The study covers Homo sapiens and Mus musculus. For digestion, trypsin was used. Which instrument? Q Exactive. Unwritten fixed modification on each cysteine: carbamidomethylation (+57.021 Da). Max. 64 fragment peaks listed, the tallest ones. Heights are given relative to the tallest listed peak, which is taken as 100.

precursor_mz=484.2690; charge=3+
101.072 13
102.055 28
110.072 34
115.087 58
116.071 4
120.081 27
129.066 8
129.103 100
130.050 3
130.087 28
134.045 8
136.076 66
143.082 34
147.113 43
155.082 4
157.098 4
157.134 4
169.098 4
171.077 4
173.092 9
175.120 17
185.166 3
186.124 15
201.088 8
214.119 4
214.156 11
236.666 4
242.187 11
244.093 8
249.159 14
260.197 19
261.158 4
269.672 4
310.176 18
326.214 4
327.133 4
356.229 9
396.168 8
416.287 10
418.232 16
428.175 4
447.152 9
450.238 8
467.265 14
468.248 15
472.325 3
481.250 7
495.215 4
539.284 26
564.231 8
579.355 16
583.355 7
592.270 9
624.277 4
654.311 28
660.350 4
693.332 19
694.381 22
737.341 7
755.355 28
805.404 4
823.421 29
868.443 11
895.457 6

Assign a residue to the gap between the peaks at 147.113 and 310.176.
The spacing comes out at 163.063. That corresponds to tyrosine (Y), residue mass 163.063.

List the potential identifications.
LKNVQLTDAGTYK (firm)

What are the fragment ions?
[(101.072, "immonium Q"), (129.103, "y_1-H2O"), (130.087, "y_1-NH3"), (136.076, "immonium Y"), (147.113, "y_1"), (242.187, "b_2"), (244.093, "internal DAG"), (310.176, "y_2"), (356.229, "b_3"), (450.238, "y_4-H2O"), (468.248, "y_4"), (539.284, "y_5"), (583.355, "b_5"), (654.311, "y_6"), (660.350, "y_12-H2O²⁺"), (737.341, "y_7-H2O"), (755.355, "y_7"), (868.443, "y_8")]

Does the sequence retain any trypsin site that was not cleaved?
Cleavage did not occur after K2; the total is 1.

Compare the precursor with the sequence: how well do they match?
The theoretical value, m/z 484.2682, yields a relative error of +1.7 ppm.

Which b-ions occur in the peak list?
b2, b3 and b5.

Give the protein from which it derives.
V-set domain-containing T-cell activation inhibitor 1 (VTCN1, Q7Z7D3, Homo sapiens), residues 117 to 129.